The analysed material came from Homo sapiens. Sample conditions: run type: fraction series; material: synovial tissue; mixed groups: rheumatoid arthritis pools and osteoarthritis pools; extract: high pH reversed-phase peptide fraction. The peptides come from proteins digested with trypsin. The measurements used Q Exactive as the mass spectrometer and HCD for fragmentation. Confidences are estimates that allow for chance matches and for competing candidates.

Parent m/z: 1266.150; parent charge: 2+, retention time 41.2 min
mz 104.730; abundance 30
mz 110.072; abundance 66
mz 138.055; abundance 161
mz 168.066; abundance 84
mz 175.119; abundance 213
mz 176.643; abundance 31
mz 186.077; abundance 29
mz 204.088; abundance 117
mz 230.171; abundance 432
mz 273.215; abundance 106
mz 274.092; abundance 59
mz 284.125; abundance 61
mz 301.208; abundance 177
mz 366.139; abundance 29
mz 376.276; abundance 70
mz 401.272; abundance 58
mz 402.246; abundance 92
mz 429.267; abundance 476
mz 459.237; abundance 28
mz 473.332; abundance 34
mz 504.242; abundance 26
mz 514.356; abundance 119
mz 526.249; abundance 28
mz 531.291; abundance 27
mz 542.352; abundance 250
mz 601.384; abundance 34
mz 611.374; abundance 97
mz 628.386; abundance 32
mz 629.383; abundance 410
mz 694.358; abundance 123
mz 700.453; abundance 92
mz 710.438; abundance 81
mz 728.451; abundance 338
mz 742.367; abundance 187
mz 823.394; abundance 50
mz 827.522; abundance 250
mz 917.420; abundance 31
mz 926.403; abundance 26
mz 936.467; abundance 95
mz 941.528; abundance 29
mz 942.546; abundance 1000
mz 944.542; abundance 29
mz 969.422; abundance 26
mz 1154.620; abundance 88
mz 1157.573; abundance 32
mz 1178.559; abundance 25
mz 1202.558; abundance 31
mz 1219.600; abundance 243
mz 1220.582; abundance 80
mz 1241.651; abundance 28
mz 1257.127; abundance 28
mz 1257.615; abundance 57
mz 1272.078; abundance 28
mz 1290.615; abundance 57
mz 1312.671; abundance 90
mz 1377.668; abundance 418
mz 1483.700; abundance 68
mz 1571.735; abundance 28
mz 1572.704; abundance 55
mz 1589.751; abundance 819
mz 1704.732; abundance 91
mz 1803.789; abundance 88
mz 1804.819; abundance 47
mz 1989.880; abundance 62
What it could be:
- (tmt)-AQLSVVDPDSAPGEIEYEVQR | 99%
Modified residues: a TMT 6/10/11-plex tag on the N-terminus
Chemical formula: C107[13C]4H176N27[15N]O39
Calculated mass: 2530.2754 Da
Source protein: Chondroitin sulfate proteoglycan 4 (CSPG4, Q6UVK1)
Organism: Homo sapiens
Precursor neutral mass: 2530.285 Da
Order not shown by the fragments: P8-D9, P12-I15, V19-Q20
Matched peaks:
m/z 175.119: y(1)
m/z 230.171: intact tag
m/z 273.215: a(1)
m/z 284.125: int. PGE
m/z 301.208: b(1)
m/z 401.272: a(2)
m/z 402.246: y(3)
m/z 429.267: b(2)
m/z 514.356: a(3)
m/z 526.249: int. PGEIE
m/z 531.291: y(4)
m/z 542.352: b(3)
m/z 601.384: a(4)
m/z 611.374: b(4)-H2O
m/z 629.383: b(4)
m/z 694.358: y(5)
m/z 700.453: a(5)
m/z 710.438: b(5)-H2O
m/z 728.451: b(5)
m/z 823.394: y(6)
m/z 827.522: b(6)
m/z 942.546: b(7)
m/z 1154.620: b(9)
m/z 1202.558: y(10)-NH3
m/z 1219.600: y(10)
m/z 1241.651: b(10)
m/z 1257.127: precursor-H2O++
m/z 1377.668: y(12)
m/z 1571.735: y(14)-H2O
m/z 1572.704: y(14)-NH3
m/z 1589.751: y(14)